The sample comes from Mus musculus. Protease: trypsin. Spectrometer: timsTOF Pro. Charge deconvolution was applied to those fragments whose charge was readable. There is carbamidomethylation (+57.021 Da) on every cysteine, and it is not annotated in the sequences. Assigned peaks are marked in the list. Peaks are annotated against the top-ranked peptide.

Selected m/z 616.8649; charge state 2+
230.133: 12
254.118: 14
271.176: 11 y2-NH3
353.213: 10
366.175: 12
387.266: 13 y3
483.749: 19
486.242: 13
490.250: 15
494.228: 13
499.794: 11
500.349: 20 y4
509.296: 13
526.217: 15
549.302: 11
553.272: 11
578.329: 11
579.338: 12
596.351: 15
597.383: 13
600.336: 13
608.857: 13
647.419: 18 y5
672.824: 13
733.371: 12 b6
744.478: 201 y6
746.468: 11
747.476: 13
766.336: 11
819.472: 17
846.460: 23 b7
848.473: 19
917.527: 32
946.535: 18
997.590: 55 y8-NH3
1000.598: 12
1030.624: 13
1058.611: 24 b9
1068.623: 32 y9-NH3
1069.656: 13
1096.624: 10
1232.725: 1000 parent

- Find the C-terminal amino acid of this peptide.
  Arginine, i.e. R.

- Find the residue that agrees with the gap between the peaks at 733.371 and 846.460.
  Delta = 113.089; match: leucine or isoleucine (L/I) (residue mass 113.084).

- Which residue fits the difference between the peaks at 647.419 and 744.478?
  The spacing comes out at 97.059. That corresponds to proline (P), residue mass 97.053.

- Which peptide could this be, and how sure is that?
  FANRPFLVLR (0.99)

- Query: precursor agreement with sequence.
  The calculated m/z comes out at 616.8668, for an error of -3.0 ppm.

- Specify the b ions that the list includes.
  b6, b7 and b9.

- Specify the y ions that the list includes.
  y3, y4, y5 and y6.